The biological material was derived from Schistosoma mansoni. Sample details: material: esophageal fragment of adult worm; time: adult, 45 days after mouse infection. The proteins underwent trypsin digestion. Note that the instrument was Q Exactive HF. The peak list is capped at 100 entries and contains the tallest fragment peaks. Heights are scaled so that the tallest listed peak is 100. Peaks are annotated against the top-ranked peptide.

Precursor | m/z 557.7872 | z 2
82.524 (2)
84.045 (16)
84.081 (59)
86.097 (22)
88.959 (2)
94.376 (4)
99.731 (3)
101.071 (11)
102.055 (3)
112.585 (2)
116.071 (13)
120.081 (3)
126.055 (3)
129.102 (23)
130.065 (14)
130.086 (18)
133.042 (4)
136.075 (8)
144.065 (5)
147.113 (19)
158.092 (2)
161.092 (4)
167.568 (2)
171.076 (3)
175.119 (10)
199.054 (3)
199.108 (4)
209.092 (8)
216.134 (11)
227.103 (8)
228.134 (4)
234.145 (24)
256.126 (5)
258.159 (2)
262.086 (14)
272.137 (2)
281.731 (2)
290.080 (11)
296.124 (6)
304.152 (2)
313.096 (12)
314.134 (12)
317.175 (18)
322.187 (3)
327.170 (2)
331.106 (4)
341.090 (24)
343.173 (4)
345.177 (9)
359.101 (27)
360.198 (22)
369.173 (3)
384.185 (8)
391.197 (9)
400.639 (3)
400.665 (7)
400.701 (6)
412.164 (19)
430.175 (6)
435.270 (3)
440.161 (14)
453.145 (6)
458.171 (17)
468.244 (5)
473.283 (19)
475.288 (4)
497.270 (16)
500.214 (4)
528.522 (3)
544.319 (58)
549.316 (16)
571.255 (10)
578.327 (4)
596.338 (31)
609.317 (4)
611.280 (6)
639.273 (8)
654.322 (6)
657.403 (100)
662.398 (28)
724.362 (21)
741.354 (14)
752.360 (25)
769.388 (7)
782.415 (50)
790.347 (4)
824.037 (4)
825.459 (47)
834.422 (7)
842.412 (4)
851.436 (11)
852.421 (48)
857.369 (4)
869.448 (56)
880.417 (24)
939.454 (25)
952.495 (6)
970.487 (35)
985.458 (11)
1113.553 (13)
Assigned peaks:
  175.119 y1 +R
  360.198 y3 +AN
  473.283 y4 +I
  544.319 y5 +A
  657.403 y6 +L
  359.101 b3 +C[+57.0215]N[-17.0265]T
  458.171 b4 +V
  571.255 b5 +L
  158.092 y1-NH3
  272.137 y2-NH3
  343.173 y3-NH3
  341.090 b3-H2O
  440.161 b4-H2O
  133.042 a1
  331.106 a3
  430.175 a4
  86.097 Imm-L/I
First choice: C[+57.0215]N[-17.0265]TVLAIANR
Estimated confidence: 0.70
Could also be: none
Precursor neutral mass: 1113.560 Da